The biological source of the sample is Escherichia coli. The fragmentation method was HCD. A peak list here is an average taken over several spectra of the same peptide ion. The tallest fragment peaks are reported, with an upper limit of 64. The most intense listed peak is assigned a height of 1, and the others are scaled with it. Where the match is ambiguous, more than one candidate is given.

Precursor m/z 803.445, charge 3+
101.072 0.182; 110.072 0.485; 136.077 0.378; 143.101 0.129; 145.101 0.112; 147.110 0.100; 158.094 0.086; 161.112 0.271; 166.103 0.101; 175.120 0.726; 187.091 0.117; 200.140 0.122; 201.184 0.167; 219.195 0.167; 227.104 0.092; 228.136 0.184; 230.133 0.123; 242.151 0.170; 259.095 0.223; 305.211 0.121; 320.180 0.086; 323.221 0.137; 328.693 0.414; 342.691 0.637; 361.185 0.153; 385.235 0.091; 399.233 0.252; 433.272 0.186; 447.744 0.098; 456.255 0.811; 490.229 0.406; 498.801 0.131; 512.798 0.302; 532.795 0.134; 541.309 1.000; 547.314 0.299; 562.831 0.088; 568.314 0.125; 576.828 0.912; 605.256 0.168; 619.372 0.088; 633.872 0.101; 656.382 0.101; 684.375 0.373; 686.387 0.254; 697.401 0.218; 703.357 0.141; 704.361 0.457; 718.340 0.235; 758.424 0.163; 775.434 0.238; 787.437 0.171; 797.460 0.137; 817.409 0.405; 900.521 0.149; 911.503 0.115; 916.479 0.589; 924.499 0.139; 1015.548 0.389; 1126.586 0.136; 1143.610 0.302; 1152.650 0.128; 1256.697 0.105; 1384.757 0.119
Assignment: (+304.21)-QNHINLGAIQVVVLDEADR
Confidence in the match: 0.99
Close rivals: none
Modifications: an iTRAQ 8-plex tag on the N-terminus | Share of listed intensity explained: 69% | Cleavages seen: 17 of 18 | Protein: ATP-dependent RNA helicase RhlB (rhlB, P0A8J8) | Residues: 151-169 | Order not shown by the fragments: A17-D18
Peak assignments: 175.12 y1+, 361.19 y3+, 490.23 y4+, 605.26 y5+, 718.34 y6+, 817.41 y7+, 916.48 y8+, 1015.55 y9+, 1143.61 y10+, 1256.70 y11+, 1384.76 y13+, 433.27 b1+, 547.31 b2+, 684.38 b3+, 342.69 b3++, 797.46 b4+, 399.23 b4++, 911.50 b5+, 456.26 b5++, 512.80 b6++, 541.31 b7++, 1152.65 b8+, 576.83 b8++, 697.40 b10++, 158.09 y1-NH3+, 1126.59 y10-NH3+, 447.74 b5-NH3++, 532.80 b7-NH3++, 568.31 b8-NH3++, 656.38 a3+, 200.14 IN-CO internal, 228.14 IN internal, 242.15 IQ internal, 101.07 Q immonium, 110.07 H immonium, 305.21 intact tag